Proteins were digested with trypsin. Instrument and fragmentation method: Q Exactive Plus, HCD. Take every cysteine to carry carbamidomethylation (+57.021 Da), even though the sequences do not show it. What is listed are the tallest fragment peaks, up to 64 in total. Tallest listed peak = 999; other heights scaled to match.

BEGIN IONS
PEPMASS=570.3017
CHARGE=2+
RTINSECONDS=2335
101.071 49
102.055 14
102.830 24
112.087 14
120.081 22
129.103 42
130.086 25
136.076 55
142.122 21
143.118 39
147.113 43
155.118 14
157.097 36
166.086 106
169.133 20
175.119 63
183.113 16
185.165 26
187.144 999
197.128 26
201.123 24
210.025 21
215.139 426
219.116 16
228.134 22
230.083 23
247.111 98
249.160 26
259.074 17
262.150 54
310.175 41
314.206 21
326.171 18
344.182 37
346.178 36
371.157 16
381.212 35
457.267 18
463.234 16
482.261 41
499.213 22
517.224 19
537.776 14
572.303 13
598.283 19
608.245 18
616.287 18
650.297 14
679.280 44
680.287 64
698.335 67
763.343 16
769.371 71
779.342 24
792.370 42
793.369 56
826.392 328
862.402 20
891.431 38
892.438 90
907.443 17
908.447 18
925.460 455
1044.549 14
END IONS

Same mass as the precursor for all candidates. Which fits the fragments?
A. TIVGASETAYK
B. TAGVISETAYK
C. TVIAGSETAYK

It's A: TIVGASETAYK. Matched b and y ion counts: 11 for A, 5 for B and 8 for C.

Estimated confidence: very strong
Peak identities: 147.113: y(1), 310.175: y(2), 381.212: y(3), 482.261: y(4), 698.335: y(6), 769.371: y(7), 826.392: y(8), 925.460: y(9), 463.234: y(9)(2+), 215.139: b(2), 314.206: b(3), 129.103: y(1)-H2O, 130.086: y(1)-NH3, 907.443: y(9)-H2O, 197.128: b(2)-H2O, 187.144: a(2), 157.097: int(VG), 228.134: int(VGA), 102.055: imm(E), 136.076: imm(Y), 908.447: y(9)-H2O 13C
Probable second peptide in the scan: VM[Oxidation]VIACADSR (2+), giving 175.119: y(1), 247.111: b(2), 262.150: y(2), 346.178: b(3), 608.245: y(5), 679.280: y(6), 792.370: y(7), 891.431: y(8)